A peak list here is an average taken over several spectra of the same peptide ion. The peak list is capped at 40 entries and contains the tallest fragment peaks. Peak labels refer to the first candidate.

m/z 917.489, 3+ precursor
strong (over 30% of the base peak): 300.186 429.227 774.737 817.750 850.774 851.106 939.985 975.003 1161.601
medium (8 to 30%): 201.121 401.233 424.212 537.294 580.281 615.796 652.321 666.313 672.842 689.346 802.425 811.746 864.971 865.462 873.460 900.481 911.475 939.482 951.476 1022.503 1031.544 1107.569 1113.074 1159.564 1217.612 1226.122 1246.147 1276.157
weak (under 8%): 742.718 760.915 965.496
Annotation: 1161.601 [y21++], 429.227 [b4], 851.106 [y23+++ 13C], 300.186 [b3], 939.985 [y17++ 13C], 975.003 [y18++], 817.750 [y22+++], 850.774 [y23+++], 939.482 [y17++], 537.294 [y4], 1226.122 [y22++], 911.475 [p-H2O+++], 1022.503 [y9], 802.425 [b7], 1031.544 [y19++], 1107.569 [b21++], 951.476 [y8], 873.460 [b8], 580.281 [y10++], 401.233 [a4], 1113.074 [y20++], 689.346 [b6], 900.481 [b17++], 615.796 [y11++], 864.971 [b16++], 424.212 [y3], 652.321 [y5], 865.462 [b16++ 13C], 201.121 [b2], 1217.612 [y22-NH3++], 1159.564 [y10], 760.915 [b14++]
Proposed peptide: SLVEPYIAGHNILLAHAEAVDLYNK (0.99)
Chemical formula: C126H196N32O37; Species: Zea mays; Order not shown by the fragments: S1-L2, G9-L14, E18-V20, Y23-K25

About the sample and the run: Organism of origin: Zea mays. Ion dissociation was performed by CID.